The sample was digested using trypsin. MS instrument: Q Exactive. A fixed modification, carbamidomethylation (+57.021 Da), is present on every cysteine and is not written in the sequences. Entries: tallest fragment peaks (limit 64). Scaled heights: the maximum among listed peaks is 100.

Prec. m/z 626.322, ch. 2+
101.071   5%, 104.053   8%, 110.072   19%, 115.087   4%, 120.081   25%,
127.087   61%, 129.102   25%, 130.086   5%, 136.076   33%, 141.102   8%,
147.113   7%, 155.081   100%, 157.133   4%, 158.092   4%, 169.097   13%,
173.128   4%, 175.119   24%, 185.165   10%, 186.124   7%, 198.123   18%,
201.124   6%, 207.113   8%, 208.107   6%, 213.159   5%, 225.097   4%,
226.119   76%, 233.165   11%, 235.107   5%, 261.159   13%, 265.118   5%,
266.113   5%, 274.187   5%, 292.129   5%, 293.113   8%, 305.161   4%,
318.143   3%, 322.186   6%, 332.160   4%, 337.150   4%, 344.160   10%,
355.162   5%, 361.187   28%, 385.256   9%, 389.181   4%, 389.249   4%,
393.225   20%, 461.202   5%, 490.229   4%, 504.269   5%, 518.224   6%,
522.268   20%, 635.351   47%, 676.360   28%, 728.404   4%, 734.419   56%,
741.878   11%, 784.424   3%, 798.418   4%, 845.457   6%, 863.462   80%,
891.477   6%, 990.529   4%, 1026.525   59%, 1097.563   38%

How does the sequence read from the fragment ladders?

The neutral mass is 1250.629 Da for the 2+ precursor at m/z 626.322.

The y series is read from the C-terminus and starts from water plus a proton (19.018):
y1 175.119: +156.101 = R
y2 322.186: +147.067 = F
y3 393.225: +71.039 = A
y4 522.268: +129.043 = E
y5 635.351: +113.083 = L/I
y6 734.419: +99.068 = V
y7 863.462: +129.043 = E
y8 1026.525: +163.063 = Y
y9 1097.563: +71.038 = A
MH+ - last y ion: 154.07 = tentatively G + P, order unknown

Starting from a proton (1.007), the b series reads from the N-terminus:
b2 155.081: +154.074 = tentatively G + P, order unknown
b3 226.119: +71.038 = A
b4 389.181: +163.062 = Y
b5 518.224: +129.043 = E

Putting the steps together: [154.074 Da]AYEVLEAFR. This is not a full sequence. Mass does not tell L from I, so L stands for either.

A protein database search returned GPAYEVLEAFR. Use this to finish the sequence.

The gap of 154.074 is GP, calculated 154.074.
The peptide's calculated mass is 1250.630 Da.

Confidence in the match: almost certain, 99%
Annotation:
- imm. F, 120.081
- a2, 127.087
- imm. Y, 136.076
- int. PA-CO, 141.102
- b2, 155.081
- y1-NH3, 158.092
- int. PA, 169.097
- y1, 175.119
- int. VL-CO, 185.165
- a3, 198.123
- int. AY-CO, 207.113
- b3-H2O, 208.107
- int. VL, 213.159
- b3, 226.119
- int. AY, 235.107
- int. YE-CO, 265.118
- int. YE, 293.113
- y2-NH3, 305.161
- y2, 322.186
- int. PAY, 332.160
- a4, 361.187
- b4, 389.181
- y3, 393.225
- int. PAYE, 461.202
- a5, 490.229
- b5, 518.224
- y4, 522.268
- y5, 635.351
- y6, 734.419
- y7-H2O, 845.457
- y7, 863.462
- y8, 1026.525
- y9, 1097.563